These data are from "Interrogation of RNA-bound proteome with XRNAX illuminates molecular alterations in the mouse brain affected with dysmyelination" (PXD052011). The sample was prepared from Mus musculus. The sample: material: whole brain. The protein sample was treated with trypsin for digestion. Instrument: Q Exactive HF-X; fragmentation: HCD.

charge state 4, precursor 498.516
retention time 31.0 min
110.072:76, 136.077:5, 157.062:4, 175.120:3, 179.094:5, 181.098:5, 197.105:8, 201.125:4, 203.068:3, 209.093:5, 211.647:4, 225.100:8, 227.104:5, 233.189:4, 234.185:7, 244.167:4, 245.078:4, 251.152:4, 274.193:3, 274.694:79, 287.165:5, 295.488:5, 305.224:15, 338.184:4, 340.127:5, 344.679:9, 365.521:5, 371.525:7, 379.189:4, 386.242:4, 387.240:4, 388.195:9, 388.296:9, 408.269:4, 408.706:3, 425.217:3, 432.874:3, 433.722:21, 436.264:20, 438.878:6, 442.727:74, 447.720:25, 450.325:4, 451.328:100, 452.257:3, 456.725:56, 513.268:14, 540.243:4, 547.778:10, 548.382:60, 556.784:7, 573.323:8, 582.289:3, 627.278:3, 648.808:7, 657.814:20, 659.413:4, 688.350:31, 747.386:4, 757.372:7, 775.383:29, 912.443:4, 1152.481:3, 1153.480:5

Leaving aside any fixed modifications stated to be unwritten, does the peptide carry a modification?
Yes - a TMTpro tag on the N-terminus and a TMTpro tag on K12.

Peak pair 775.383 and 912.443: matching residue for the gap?
The peaks are 137.060 apart, matching histidine (H) with residue mass 137.059.

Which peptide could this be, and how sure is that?
(tmtpro)-MHDSHLSSDEPK(tmtpro)
Match confidence: 99%
Not ruled out: nothing close

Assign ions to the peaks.
110.072 is imm(H) | 197.105 is internal SH-CO | 201.125 is internal LS | 203.068 is internal DS | 209.093 is internal EP-H2O | 225.100 is internal SH | 227.104 is internal EP | 245.078 is internal DE | 251.152 is internal HL | 274.694 is y2++ | 287.165 is b2++ | 338.184 is internal SHL | 340.127 is internal HDS | 344.679 is b3++ | 371.525 is b7+++ | 379.189 is b4-H2O++ | 388.195 is b4++ | 408.269 is a1+ | 425.217 is internal SHLS | 436.264 is b1+ | 438.878 is b9+++ | 447.720 is b5-H2O++ | 451.328 is y1+ | 456.725 is b5++ | 513.268 is b6++ | 547.778 is b7-H2O++ | 548.382 is y2+ | 556.784 is b7++ | 573.323 is b2+ | 648.808 is b9-H2O++ | 657.814 is b9++ | 659.413 is y3-H2O+ | 688.350 is b3+ | 747.386 is a4+ | 757.372 is b4-H2O+ | 775.383 is b4+ | 912.443 is b5+

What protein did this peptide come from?
Excitatory amino acid transporter 2 (Slc1a2, P43006), residues 18 to 29.

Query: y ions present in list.
y1 and y2.